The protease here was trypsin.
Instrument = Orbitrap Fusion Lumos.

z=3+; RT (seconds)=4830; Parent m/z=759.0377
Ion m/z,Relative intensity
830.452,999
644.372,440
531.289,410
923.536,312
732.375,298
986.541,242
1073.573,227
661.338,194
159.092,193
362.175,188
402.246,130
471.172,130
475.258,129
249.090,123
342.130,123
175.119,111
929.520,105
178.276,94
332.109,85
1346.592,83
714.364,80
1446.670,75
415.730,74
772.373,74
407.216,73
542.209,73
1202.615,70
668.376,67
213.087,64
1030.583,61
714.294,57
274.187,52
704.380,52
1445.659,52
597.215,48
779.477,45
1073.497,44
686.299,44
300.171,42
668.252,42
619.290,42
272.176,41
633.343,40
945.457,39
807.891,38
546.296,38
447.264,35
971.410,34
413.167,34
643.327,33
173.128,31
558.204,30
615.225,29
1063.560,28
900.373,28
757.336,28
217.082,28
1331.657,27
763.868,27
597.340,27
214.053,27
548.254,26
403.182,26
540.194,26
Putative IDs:
1. TM[Oxidation]ILWAPDEESGVWLEQVR [99%]
Formula: C102H155N25O32S
Theoretical neutral mass: 2274.0991 Da
Precursor error: -3.4 ppm
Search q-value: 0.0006
Observed mass: 2274.091 Da
Assigned peaks:
  175.119 y1
  274.187 y2
  402.246 y3
  531.289 y4
  644.372 y5
  830.452 y6
  415.730 y6^2
  929.520 y7
  986.541 y8
  1073.573 y9
  1202.615 y10
  1331.657 y11
  772.373 y13^2
  807.891 y14^2
  249.090 b2
  362.175 b3
  475.258 b4
  661.338 b5
  732.375 b6
  1073.497 b9
  1346.592 b12
  1445.659 b13
  407.216 y6-NH3^2
  597.340 b5-CH4SO
  643.327 b5-H2O
  668.376 b6-CH4SO
  714.364 b6-H2O
  447.264 a4
  633.343 a5
  704.380 a6
  213.087 int(PD)
  217.082 int(ES)
  272.176 int(LW-CO)
  300.171 int(LW)
  342.130 int(PDE)
  413.167 int(APDE)
  471.172 int(PDEE)
  558.204 int(PDEES)
  615.225 int(PDEESG)
  159.092 imm(W)
  1446.670 b13 iso1